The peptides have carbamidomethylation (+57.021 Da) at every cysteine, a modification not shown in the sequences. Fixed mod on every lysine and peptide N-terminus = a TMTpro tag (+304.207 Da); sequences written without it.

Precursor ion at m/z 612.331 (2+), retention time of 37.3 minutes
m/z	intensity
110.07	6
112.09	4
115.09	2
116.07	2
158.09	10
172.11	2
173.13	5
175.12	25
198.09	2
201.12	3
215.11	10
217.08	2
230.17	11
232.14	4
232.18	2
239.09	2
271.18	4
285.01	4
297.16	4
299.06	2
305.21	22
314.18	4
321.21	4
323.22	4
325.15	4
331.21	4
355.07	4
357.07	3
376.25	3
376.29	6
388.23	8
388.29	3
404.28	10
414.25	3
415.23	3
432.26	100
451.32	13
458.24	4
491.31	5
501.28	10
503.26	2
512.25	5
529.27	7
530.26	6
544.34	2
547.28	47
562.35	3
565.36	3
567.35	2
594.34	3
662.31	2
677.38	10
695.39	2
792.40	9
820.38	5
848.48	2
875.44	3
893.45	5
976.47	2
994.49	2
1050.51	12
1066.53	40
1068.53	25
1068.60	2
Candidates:
- VSADN[Deamidated]TVGR	99%
PTMs: deamidation on N5 | Elemental formula: C44[13C]7H87N13[15N]2O19 | Share of listed intensity explained: 61% | Neutral mass: 1222.647 Da | Order not shown by the fragments: none
Interpreted peaks:
| m/z | ion |
|---|---|
| 432.26 | y4 |
| 547.28 | y5 |
| 175.12 | y1 |
| 305.21 | cleaved tag |
| 215.11 | y2-17 |
| 404.28 | b1 |
| 677.38 | b4 |
| 158.09 | y1-17 |
| 792.40 | b5 |
| 529.27 | y5-18 |
| 530.26 | y5-17 |
| 376.29 | a1 |
| 820.38 | y8 |
| 893.45 | b6 |
| 173.13 | internal-TV-28 |
| 491.31 | b2 |
| 314.18 | y3-17 |
| 232.14 | y2 |
| 331.21 | y3 |
| 112.09 | imm R-17 |
| 562.35 | b3 |
| 875.44 | b6-18 |
| 414.25 | y4-18 |
| 201.12 | internal-TV |
| 415.23 | y4-17 |
| 217.08 | internal-N[Deamidated]T |
| 544.34 | b3-18 |
| 662.31 | y6 |

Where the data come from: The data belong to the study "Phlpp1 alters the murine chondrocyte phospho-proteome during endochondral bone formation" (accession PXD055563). The sample derives from Mus musculus. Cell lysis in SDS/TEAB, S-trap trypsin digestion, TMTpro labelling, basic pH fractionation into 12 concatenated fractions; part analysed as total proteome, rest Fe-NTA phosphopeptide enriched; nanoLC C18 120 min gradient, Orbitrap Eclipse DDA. Experimental condition: material: chondrocytes; extract: total protein (unenriched); fraction: 03. The peptides result from digestion with trypsin.